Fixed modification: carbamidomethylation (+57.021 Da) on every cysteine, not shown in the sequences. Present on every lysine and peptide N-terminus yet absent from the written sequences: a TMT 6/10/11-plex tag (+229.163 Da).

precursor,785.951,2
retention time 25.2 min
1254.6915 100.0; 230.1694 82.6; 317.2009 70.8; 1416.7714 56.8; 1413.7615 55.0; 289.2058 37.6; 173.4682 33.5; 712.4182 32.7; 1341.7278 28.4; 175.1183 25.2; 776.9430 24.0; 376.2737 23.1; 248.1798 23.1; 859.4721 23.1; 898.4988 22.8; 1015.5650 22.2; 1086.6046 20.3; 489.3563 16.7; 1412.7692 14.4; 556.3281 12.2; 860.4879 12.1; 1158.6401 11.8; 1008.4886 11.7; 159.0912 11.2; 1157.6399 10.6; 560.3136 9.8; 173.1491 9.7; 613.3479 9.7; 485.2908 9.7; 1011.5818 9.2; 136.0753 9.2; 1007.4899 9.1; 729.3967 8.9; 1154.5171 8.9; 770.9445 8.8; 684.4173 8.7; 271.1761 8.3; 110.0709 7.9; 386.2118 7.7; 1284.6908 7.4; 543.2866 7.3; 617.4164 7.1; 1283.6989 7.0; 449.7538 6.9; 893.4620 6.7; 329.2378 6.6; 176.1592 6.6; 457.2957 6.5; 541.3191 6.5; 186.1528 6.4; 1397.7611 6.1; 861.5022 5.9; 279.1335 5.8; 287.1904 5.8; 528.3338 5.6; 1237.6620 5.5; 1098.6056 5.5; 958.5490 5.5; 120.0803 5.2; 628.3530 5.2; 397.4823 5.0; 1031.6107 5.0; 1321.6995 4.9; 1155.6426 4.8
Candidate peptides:
1) SPAAGVWLSGQIR - 99%
Molecular formula: C68[13C]4H116N19[15N]O19
Matched intensity: 57%
Backbone bonds with an ion: 12 of 12
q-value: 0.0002
Protein match: Actin-related protein 4 (CTHT_0055020, G0SBW4)
Organism: Chaetomium thermophilum
Precursor neutral mass: 1569.887 Da
Order not fixed by the main ion series: none
Fragment matches:
imm(W): 159.0912
y1: 175.1183
cleaved tag: 230.1694
y2-NH3: 271.1761
a1: 289.2058
b1: 317.2009
a3: 457.2957
b3: 485.2908
a4: 528.3338
y5-NH3: 543.2866
b4: 556.3281
y5: 560.3136
b5: 613.3479
b6: 712.4182
prec-H2O^2: 776.9430
y7: 859.4721
b7: 898.4988
y8: 958.5490
b8: 1011.5818
y9: 1015.5650
y10: 1086.6046
b9: 1098.6056
b10: 1155.6426
y11: 1157.6399
y11 13C: 1158.6401
y12-NH3: 1237.6620
y12: 1254.6915
b11: 1283.6989

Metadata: The biological material was derived from Thermochaetoides thermophila. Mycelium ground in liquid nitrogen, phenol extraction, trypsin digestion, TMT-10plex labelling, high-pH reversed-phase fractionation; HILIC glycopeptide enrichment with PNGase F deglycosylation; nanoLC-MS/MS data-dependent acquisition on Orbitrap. Sample details: strain: CGMCC 3.17990; material: mycelium; medium: CCM medium; time: 3 days growth; temperature: 30, 50 and 55 °C mixed in one TMT set; fraction: 14. Enzymatic digestion was performed using trypsin. Acquired on Q Exactive Plus with HCD.